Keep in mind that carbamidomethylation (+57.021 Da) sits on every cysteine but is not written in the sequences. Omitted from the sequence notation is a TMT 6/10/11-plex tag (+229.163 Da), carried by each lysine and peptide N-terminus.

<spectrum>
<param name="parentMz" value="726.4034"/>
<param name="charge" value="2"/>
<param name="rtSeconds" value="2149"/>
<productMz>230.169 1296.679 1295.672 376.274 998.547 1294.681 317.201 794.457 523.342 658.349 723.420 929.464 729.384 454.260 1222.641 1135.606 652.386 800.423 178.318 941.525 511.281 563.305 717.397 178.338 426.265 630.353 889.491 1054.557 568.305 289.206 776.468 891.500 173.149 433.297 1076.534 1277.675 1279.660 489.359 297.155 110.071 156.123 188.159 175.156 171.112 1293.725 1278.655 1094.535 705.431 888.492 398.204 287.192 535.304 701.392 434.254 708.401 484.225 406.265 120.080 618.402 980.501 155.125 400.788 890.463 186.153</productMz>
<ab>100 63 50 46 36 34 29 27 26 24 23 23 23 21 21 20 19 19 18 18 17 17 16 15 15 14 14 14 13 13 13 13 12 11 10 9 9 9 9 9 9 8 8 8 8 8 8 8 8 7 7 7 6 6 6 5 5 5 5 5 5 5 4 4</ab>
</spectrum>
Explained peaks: [(376.274, "y1"), (523.342, "y2"), (652.386, "y3"), (723.420, "y4"), (794.457, "y5"), (941.525, "y6"), (998.547, "y7"), (1135.606, "y8"), (568.305, "y8^2"), (317.201, "b1"), (454.260, "b2"), (511.281, "b3"), (658.349, "b4"), (729.384, "b5"), (800.423, "b6"), (929.464, "b7"), (1076.534, "b8"), (289.206, "a1"), (426.265, "a2"), (630.353, "a4"), (701.392, "a5"), (717.397, "parent-H2O^2"), (110.071, "imm(H)"), (120.080, "imm(F)"), (230.169, "tag ion")]
Plausible peptides:
1. SHGFAAEFK (secure, 99%)
Molecular formula: C62[13C]8H104N14[15N]2O17 | Mass error: -3.6 ppm | Intensity explained: 55% | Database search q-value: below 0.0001 | Organism: Homo sapiens | Observed mass: 1450.792 Da | Order taken from the database: none

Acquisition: Sampled organism(s): Homo sapiens. The study tests whether reduced nicotinamide mononucleotide (NMNH) raises NAD+ and NADH more strongly than NMN and how it affects glycolysis, the TCA cycle and cell growth. Proteomics of human cultured cells treated with NMNH or control used TMT sixplex labelling, so each run holds a mix of conditions, apparently split into HPLC fractions. Enzymatic digestion was performed using trypsin. The spectra come from Orbitrap Fusion Lumos, and fragmentation was by HCD.